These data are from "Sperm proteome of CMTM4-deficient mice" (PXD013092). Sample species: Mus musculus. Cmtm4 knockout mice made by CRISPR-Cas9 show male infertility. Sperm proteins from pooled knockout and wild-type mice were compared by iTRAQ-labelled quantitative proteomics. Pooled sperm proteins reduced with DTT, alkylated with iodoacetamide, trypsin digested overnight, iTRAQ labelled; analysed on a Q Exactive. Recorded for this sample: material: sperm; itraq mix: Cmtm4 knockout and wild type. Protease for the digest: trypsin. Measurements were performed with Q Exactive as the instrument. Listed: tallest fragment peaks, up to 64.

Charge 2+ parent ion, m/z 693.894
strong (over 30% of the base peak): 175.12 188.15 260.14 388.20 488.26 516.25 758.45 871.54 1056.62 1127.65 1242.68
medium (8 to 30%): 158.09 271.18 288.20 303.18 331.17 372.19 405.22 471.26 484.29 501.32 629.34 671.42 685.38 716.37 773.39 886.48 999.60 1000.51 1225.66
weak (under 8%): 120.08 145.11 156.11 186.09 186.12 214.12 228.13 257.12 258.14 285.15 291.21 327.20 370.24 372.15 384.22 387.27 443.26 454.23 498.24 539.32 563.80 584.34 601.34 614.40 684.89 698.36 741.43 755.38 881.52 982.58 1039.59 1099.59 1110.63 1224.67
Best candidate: [iTRAQ4plex]-DAGQISGLNVLR
Conf.: secure
Modified residues: an iTRAQ 4-plex tag on the N-terminus | Molecular formula: C56[13C]3H103N18[15N]O19 | Theoretical neutral mass: 1385.7749 Da | Intensity explained: 79% | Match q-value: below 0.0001 | From protein: Stress-70 protein, mitochondrial (Hspa9, P38647) | Protein's organism: Mus musculus | Observed mass: 1385.773 Da
Identified fragments: 516.25: b(4), 758.45: y(7), 260.14: b(1), 1127.65: y(11), 175.12: y(1), 871.54: y(8), 1056.62: y(10), 388.20: b(3), 488.26: a(4), 671.42: y(6), 629.34: b(5), 773.39: b(7), 999.60: y(9), 331.17: b(2), 271.18: y(2)-NH3, 303.18: a(2), 685.38: parent-NH3²⁺, 484.29: y(4)-NH3, 886.48: b(8), 372.19: internal-SGLN, 288.20: y(2), 501.32: y(4), 158.09: y(1)-NH3, 716.37: b(6), 982.58: y(9)-NH3, 601.34: a(5), 755.38: b(7)-H2O, 1110.63: y(11)-NH3, 285.15: internal-GLN, 387.27: y(3), 145.11: intact tag, 614.40: y(5), 214.12: internal-NV, 698.36: b(6)-H2O, 1039.59: y(10)-NH3, 327.20: internal-LNV, 186.12: internal-NV-CO, 741.43: y(7)-NH3, 228.13: internal-LN, 684.89: parent-H2O²⁺, 384.22: internal-GLNV, 1099.59: b(10), 498.24: b(4)-H2O, 257.12: internal-AGQ, 370.24: y(3)-NH3, 258.14: internal-ISG, 186.09: internal-GQ